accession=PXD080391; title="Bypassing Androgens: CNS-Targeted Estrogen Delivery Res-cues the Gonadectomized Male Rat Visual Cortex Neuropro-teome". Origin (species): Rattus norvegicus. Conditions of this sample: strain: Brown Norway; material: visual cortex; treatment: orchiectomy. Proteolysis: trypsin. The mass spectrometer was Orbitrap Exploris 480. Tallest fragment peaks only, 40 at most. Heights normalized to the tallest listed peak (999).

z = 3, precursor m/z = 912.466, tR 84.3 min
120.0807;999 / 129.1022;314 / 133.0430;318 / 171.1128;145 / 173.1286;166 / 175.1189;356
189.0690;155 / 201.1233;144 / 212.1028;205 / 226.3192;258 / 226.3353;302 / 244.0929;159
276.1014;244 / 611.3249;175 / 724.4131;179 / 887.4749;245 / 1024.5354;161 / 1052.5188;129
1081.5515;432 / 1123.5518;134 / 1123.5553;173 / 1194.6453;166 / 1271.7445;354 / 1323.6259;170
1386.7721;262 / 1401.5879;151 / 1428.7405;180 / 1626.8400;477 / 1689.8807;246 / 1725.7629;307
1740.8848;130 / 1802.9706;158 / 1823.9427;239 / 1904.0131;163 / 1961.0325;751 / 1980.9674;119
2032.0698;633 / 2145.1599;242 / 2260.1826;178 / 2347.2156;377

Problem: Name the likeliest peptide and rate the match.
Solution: GMSISDLAGTLSTDDLNALIAHAHRR (99%)

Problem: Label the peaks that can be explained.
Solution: y1 = 175.1189, y11 = 1271.7445, y12 = 1386.7721, y15 = 1689.8807, y16 = 1802.9706, y17 = 1904.0131, y18 = 1961.0325, y19 = 2032.0698, y20 = 2145.1599, y21 = 2260.1826, y22 = 2347.2156, b2 = 189.0690, b3 = 276.1014